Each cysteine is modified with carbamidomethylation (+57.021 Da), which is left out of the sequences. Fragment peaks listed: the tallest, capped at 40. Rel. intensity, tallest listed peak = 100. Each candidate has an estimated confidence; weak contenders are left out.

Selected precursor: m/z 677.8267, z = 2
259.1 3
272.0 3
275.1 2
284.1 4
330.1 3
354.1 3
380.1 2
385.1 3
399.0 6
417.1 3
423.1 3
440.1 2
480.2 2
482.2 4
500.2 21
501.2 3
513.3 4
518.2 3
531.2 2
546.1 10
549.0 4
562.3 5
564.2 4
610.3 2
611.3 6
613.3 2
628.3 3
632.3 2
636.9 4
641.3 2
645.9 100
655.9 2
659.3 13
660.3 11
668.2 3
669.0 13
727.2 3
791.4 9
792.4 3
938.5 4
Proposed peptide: [Gln->pyro-Glu]-QM[Oxidation]ASFYQPQKK, 99%
Bonds covered: 7 of 10
Order not shown by the fragments: Q1-M2, P8-Q9
Peak identities: 259.1 (b_2) | 275.1 (y_2) | 330.1 (b_3) | 385.1 (y_3-H2O) | 399.0 (b_4-H2O) | 417.1 (b_4) | 482.2 (y_4-H2O) | 500.2 (y_4) | 501.2 (y_4 iso1) | 513.3 (y_8²⁺) | 546.1 (b_5-H2O) | 564.2 (b_5) | 610.3 (y_5-H2O) | 611.3 (y_5-NH3) | 628.3 (y_5) | 669.0 (p-H2O²⁺) | 727.2 (b_6) | 791.4 (y_6) | 792.4 (y_6 iso1) | 938.5 (y_7)

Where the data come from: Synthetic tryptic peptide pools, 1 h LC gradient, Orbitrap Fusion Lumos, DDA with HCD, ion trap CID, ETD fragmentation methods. Recorded for this sample: run type: standard; material: synthetic tryptic peptide pool. Fragmentation method: CID. Fragments were measured at unit resolution, so match them within 0.5 m/z. Sample: chemically synthesised peptides.